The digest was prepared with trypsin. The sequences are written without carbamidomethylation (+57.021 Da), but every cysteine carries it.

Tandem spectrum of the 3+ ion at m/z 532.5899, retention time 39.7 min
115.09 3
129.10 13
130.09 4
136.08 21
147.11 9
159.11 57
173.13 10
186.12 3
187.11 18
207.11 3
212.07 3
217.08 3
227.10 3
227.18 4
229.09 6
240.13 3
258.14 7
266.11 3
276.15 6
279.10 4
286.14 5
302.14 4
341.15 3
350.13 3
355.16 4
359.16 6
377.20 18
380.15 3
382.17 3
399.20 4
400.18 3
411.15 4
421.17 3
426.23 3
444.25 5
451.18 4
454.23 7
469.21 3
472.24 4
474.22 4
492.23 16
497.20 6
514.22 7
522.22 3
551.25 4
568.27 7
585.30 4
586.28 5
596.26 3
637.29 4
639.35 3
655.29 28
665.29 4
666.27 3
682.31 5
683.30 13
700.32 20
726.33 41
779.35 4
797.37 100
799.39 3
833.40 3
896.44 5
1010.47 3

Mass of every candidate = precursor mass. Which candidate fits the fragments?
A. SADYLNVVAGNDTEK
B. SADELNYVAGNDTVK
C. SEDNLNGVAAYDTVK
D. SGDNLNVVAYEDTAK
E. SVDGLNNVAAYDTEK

Candidate E.

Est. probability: 99%
Labelled peaks: y1 = 147.11, y2 = 276.15, y3 = 377.20, y4 = 492.23, y5 = 655.29, y6 = 726.33, y7 = 797.37, y8 = 896.44, y9 = 1010.47, b2 = 187.11, b3 = 302.14, b4 = 359.16, b5 = 472.24, b6 = 586.28, b7 = 700.32, b8 = 799.39, y1-H2O = 129.10, y1-NH3 = 130.09, y2-H2O = 258.14, y4-H2O = 474.22, y5-H2O = 637.29, y7-H2O = 779.35, b4-H2O = 341.15, b5-H2O = 454.23, b6-H2O = 568.27, b7-H2O = 682.31, b7-NH3 = 683.30, a2 = 159.11, a5 = 444.25, int. DT = 217.08, int. NN = 229.09, int. YD = 279.10, int. DGL = 286.14, int. AYD = 350.13, int. YDT = 380.15, int. GLNN = 399.20, int. DGLN = 400.18, int. AAYD = 421.17, int. AYDT = 451.18, Y immonium = 136.08